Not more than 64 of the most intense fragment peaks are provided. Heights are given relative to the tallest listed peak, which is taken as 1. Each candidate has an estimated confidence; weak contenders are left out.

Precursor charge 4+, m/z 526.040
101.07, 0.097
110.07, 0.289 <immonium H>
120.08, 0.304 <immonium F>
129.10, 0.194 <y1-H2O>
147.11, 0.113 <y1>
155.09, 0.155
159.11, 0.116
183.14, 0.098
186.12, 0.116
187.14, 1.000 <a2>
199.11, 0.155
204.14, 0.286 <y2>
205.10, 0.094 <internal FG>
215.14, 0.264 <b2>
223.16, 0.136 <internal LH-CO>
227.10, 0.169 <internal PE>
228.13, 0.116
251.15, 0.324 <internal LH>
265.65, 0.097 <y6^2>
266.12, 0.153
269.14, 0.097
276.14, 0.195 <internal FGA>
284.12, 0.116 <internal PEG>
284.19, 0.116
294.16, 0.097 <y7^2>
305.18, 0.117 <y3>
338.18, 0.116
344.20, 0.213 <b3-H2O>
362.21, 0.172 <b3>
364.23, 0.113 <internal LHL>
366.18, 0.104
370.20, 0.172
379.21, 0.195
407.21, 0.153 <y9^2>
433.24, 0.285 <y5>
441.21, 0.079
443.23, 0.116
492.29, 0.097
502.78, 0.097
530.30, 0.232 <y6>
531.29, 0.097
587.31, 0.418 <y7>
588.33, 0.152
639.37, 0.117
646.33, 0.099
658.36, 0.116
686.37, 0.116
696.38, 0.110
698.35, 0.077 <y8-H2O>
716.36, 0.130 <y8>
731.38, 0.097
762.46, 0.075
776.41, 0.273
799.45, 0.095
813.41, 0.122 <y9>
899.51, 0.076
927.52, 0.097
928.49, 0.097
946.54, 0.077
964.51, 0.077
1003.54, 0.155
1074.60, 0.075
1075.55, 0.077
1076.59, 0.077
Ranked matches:
  TLFGALHLHLGGAPEGPAGTGK | 90%
Modifications: none
Elemental formula: C95H149N27O27
Monoisotopic mass: 2100.1116 Da
Backbone bonds with an ion: 10 of 21
Protein: Dynein axonemal heavy chain 7 (DNAH7, G1SRN0)
Residues: 1313-1334
Protein's organism: Oryctolagus cuniculus
Residues whose order the peaks leave open: T1-L2, G4-A13, A18-G19

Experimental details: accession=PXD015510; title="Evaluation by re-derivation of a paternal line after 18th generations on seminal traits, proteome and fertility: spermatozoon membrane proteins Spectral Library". The biological material was derived from Oryctolagus cuniculus cuniculus. The sample: strain: paternal line R; material: spermatozoa. Protease used: trypsin. Instrument: TripleTOF 5600.